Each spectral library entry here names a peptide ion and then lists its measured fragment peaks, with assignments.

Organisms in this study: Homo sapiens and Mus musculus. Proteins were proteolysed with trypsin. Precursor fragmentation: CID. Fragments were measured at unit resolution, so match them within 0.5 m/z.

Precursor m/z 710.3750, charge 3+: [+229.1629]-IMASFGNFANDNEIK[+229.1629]
820.86(999) "b13(2+)"
376.25(580) "y1"
549.40(521) "b8(2+)"
489.39(453) "y2"
698.79(445)
821.57(276)
877.87(239) "b14(2+)"
812.10(215) "b13-H2O(2+)"
950.51(208) "b7"
877.27(187)
585.00(178) "b9(2+)"
699.70(160)
693.27(149)
1097.48(141) "b8"
732.58(139) "y4"
545.38(135) "b3"
961.38(132) "y6"
632.56(126) "b4"
869.13(125)
1168.56(124) "b9"
688.88(119)
859.83(111)
377.12(90) "y1 M+1"
651.15(80)
812.81(79)
779.48(79) "b5"
507.83(72) "y7-H2O(2+)"
657.23(70)
695.04(68)
473.01(63)
576.87(62)
490.26(62) "y2 M+1"
854.58(61)
675.73(59) "y10(2+)"
481.31(58) "y6(2+)"
1015.61(57) "y7-NH3"
582.08(56)
618.49(56) "y3"
759.41(55)
944.65(55)
Confidence in the match: confident

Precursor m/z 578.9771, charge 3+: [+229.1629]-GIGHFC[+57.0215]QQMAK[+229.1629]
447.34(999) "y2"
515.29(730) "b7(2+)"
594.38(637) "b4"
376.33(620) "y1"
644.89(613) "b9(2+)"
573.23(546) "precursor-H2O(3+)"
706.47(513) "y4"
451.37(488) "b6(2+)"
523.95(372)
741.42(363) "b5"
570.68(344)
469.88(274)
680.49(249) "b10(2+)"
371.17(245) "b5(2+)"
565.32(220)
437.39(213)
834.74(196)
566.54(184)
457.19(165) "b3"
400.26(157) "b2"
567.46(156)
630.77(153)
297.68(152) "b4(2+)"
689.41(150) "y4-NH3"
460.00(148)
557.52(129)
497.81(124) "y6(2+)"
501.30(121)
548.65(113)
901.30(111)
409.34(99)
790.37(81)
448.32(76) "y2 M+1"
817.49(75) "y5-NH3"
713.48(75) "a5"
408.63(74)
994.46(66) "y6"
560.47(65) "y3-H2O"
678.33(65)
308.22(62)
Confidence in the match: confident

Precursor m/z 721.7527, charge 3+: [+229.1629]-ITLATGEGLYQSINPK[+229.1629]
473.33(999) "y2"
780.05(934) "b13-H2O(2+)"
587.35(625) "y3"
1085.63(253) "b9"
624.79(219) "y9(2+) or b10(2+)"
732.30(210) "b12(2+)"
543.46(205) "b9(2+)"
846.06(184) "b14(2+)"
700.35(158) "y4"
787.48(157) "y5"
628.28(142) "b4"
588.37(122) "y3 M+1"
701.28(122)
788.92(116) "b13(2+)"
486.94(106) "b8(2+)"
732.92(101)
709.92(100)
972.52(95) "b8"
1248.69(95) "y9 or b10"
915.65(82) "y6 or b7"
771.02(68)
688.87(67) "b11(2+)"
376.64(67)
1086.51(65) "b9 M+1"
458.12(59)
836.90(52) "b14-H2O(2+)"
474.51(49) "y2 M+1"
472.25(48)
729.56(46) "b5"
557.33(46) "b3"
808.56(44)
477.62(41)
707.03(40)
1063.52(38)
606.37(37)
343.49(37)
837.60(34)
973.37(32) "b8 M+1"
847.00(32)
781.22(31)
Confidence in the match: confident

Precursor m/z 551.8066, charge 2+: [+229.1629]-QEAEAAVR
829.42(999) "b6"
687.26(920) "b4"
416.25(912) "y4"
928.31(652)
543.06(627) "precursor-H2O(2+)"
616.27(601) "y6"
745.23(522) "y7"
487.30(469) "b2"
945.41(408)
758.38(314) "b5"
946.50(313)
174.98(292) "y1"
358.20(275) "b1"
947.43(257)
379.68(256)
873.30(235)
415.60(200)
948.30(187)
944.43(177)
558.29(120) "b3"
928.98(118)
459.21(116) "a2"
688.12(104) "b4 M+1"
545.28(95) "y5"
230.13(93)
330.15(87) "a1"
658.97(81)
530.55(78)
257.18(75) "y2-NH3"
523.22(69)
617.32(62) "y6 M+1"
686.59(59)
540.06(56)
242.26(56)
727.56(51)
598.08(48)
514.23(46)
811.53(45) "b6-H2O"
345.22(44) "y3"
578.09(43)
Confidence in the match: confident

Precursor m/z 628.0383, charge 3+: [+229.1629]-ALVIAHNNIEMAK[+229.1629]
588.40(999) "b9(2+)"
707.40(901) "y4"
531.61(829) "b8(2+)"
653.01(659) "b10(2+)"
578.30(634) "y3"
574.51(549)
474.70(487) "b7(2+)"
697.40(470) "b5"
616.53(437)
447.29(357) "y2"
622.20(297) "precursor-H2O(3+)"
820.53(256) "y5"
934.55(254) "y6"
513.37(240) "b3"
754.30(216) "b12(2+)"
718.21(215)
1048.78(200)
517.74(194)
532.32(189)
376.31(185) "y1"
709.70(158)
417.68(154) "b6(2+)"
576.09(130)
644.21(124)
566.11(116)
1031.66(110)
593.41(106) "y8(2+)"
708.56(104) "y4 M+1"
644.95(101)
600.98(96)
579.01(91)
573.39(87)
618.82(84)
657.38(83)
689.12(82)
696.73(79)
663.83(78)
698.48(74) "b5 M+1"
522.59(69)
719.22(69)
Confidence in the match: confident